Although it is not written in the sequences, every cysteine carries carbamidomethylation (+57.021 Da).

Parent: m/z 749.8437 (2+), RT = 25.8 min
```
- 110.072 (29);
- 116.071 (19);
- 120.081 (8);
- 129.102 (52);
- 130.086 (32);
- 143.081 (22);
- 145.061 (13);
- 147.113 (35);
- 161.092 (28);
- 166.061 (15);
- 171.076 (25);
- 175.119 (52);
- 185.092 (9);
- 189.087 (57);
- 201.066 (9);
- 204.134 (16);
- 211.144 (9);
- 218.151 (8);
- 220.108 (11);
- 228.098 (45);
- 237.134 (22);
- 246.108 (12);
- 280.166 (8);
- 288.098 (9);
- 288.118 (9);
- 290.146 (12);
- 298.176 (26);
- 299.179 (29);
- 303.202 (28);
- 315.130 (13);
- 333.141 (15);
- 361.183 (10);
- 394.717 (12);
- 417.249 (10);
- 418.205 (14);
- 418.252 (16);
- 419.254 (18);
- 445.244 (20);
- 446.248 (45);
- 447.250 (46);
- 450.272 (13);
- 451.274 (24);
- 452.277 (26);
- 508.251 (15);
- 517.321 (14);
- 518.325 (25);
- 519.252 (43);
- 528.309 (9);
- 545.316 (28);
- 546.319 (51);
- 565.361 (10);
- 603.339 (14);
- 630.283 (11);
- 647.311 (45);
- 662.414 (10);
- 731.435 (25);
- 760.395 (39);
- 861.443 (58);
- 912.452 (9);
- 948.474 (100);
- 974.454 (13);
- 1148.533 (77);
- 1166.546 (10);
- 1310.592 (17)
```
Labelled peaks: 948.474 = y8, 1148.533 = y9-H2O, 861.443 = y7, 189.087 = b2, 175.119 = y1, 647.311 = y5, 228.098 = b3-H2O, 519.252 = y4, 760.395 = y6, 161.092 = a2, 171.076 = b2-H2O, 1310.592 = y11, 333.141 = b4, 418.205 = y3, 315.130 = b4-H2O, 145.061 = internal-GS, 246.108 = b3, 290.146 = y2, 630.283 = y5-NH3, 1166.546 = y9
Leading candidate: STGSW(+31.99)STLQTQDR (confidence 90%)
Formula: C60H95N19O26 | Precursor mass error: +2.2 ppm | Matched intensity: 44% | Observed mass: 1497.673 Da | Order taken from the database: S1-T2

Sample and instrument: Digestion enzyme: trypsin. MS used: Q Exactive HF-X.